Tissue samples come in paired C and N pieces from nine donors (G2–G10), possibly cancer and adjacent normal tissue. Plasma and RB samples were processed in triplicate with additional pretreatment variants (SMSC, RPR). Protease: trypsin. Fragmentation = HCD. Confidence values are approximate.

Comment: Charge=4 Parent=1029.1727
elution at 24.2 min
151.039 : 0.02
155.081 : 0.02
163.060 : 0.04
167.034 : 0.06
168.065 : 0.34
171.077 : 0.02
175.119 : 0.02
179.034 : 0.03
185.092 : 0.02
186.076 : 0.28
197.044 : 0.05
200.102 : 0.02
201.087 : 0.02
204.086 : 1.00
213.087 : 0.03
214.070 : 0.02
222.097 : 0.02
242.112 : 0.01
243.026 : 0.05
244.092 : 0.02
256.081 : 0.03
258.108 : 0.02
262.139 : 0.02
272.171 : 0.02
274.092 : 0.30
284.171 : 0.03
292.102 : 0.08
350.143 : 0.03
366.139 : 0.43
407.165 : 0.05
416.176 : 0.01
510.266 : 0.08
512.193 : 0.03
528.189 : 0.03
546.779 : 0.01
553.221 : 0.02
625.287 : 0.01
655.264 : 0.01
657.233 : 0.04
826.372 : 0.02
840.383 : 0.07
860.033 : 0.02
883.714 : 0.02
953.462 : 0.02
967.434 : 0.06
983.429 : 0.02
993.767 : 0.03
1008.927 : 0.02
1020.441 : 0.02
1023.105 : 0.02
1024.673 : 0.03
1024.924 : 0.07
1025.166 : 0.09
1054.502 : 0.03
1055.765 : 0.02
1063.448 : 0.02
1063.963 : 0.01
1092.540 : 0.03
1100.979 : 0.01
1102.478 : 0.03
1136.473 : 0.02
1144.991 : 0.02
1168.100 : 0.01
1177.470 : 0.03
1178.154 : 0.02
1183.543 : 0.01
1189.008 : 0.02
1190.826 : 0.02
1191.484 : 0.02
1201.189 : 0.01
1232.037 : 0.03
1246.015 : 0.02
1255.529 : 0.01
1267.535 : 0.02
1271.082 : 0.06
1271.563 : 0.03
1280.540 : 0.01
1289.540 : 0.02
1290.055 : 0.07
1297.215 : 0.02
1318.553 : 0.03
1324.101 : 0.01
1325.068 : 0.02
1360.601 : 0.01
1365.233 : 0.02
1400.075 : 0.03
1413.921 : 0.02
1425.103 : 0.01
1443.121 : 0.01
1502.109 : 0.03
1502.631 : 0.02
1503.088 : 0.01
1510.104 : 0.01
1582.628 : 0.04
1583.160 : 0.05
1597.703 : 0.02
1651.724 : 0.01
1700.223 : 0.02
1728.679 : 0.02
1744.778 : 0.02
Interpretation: QASEQENEDSM[Oxidation]AEAPESNHPEDQETMETISQDPEHK
ID confidence: 0.90
Modifications: oxidation on M11
Chemical formula: C163H249N47O74S2
Theoretical neutral mass: 4112.6607 Da
Precursor error: +0.2 ppm
Matched intensity: 13%
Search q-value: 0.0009
Order not shown by the fragments: Q1-A2, S3-E4, E6-M11, A12-E13, P15-M26, S30-Q31, P33-E34, H35-K36
Assignments: 284.171 y2 | 510.266 y4 | 625.287 y5 | 840.383 y7 | 953.462 y8 | 1054.502 y9 | 1183.543 y10 | 1289.540 y22^2+ | 860.033 y22^3+ | 1325.068 y23^2+ | 883.714 y23^3+ | 1425.103 y25^2+ | 1190.826 y31^3+ | 200.102 b2 | 416.176 b4 | 1232.037 y21-H2O^2+ | 1280.540 y22-H2O^2+ | 655.264 b6-H2O | 1024.673 parent-H2O^4+ | 1024.924 parent-NH3^4+ | 1025.166 parent-NH3^4+ 13C